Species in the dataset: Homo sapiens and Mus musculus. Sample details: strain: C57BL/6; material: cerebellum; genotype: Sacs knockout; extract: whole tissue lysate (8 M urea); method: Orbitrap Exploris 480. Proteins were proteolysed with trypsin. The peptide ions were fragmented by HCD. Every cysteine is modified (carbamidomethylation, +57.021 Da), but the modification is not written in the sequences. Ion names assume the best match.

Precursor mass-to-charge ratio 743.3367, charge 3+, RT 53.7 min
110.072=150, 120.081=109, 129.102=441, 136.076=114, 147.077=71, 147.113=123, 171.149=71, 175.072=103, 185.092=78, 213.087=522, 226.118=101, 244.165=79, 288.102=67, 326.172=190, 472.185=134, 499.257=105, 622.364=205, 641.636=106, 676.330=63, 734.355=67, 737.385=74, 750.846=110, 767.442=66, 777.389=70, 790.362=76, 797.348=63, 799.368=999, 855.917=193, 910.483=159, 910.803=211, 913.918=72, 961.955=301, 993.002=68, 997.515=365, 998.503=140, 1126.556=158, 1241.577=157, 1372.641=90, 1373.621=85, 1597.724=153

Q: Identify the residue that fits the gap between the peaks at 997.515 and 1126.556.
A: The gap equals 129.041 and corresponds to glutamate (E), which has a residue mass of 129.043.

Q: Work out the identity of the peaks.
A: 147.113 is y1 +K, 622.364 is y5, 737.385 is y6 +D, 997.515 is y8 +PY, 499.257 is y8 2+, 1126.556 is y9 +E, 1241.577 is y10 +D, 1372.641 is y11 +M, 750.846 is y13 2+ +GA, 1597.724 is y14 +P, 799.368 is y14 2+, 855.917 is y15 2+ +L, 961.955 is y17 2+ +PD, 641.636 is y17 3+, 175.072 is b2 +SS, 129.102 is y1-H2O, 790.362 is y14-H2O 2+, 288.102 is b3-H2O, 147.077 is a2, 185.092 is int. PD-CO, 213.087 is int. PD, 226.118 is int. PGA, 326.172 is int. PDL, 472.185 is int. PGAMD, 120.081 is immonium F, 136.076 is immonium Y

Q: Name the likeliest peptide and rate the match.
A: SSMPDLPGAMDEPYDTRFAK 99%